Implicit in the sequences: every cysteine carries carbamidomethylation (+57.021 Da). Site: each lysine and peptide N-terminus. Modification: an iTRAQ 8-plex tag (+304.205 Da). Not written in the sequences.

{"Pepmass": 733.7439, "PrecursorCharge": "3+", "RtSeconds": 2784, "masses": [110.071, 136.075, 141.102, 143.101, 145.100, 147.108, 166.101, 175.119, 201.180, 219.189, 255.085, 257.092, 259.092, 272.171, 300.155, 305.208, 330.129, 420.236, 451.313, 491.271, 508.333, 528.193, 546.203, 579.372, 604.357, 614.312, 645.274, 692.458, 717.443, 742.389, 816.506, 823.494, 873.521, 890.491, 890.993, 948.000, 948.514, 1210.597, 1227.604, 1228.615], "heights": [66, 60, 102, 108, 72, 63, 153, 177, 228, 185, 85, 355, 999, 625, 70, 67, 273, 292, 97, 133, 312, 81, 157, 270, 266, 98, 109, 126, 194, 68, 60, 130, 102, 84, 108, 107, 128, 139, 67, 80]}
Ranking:
- DALLVGVPAGSNPFREPR 0.99
Theoretical neutral mass: 2198.2115 Da | Error: -0.7 ppm | Matched intensity: 36% | Precursor neutral mass: 2198.210 Da | Order not shown by the fragments: P8-E16
Fragment assignments: 175.119: y1, 272.171: y2, 305.208: tag ion, 420.236: b1, 491.271: b2, 604.357: b3, 614.312: y11^2+, 717.443: b4, 816.506: b5, 873.521: b6, 890.491: y17^2+, 890.993: b15-18^2+, 1210.597: y11-17, 1227.604: y11, 1228.615: y11 iso1

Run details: Proteolysis: trypsin. The mass spectrometer was Q Exactive.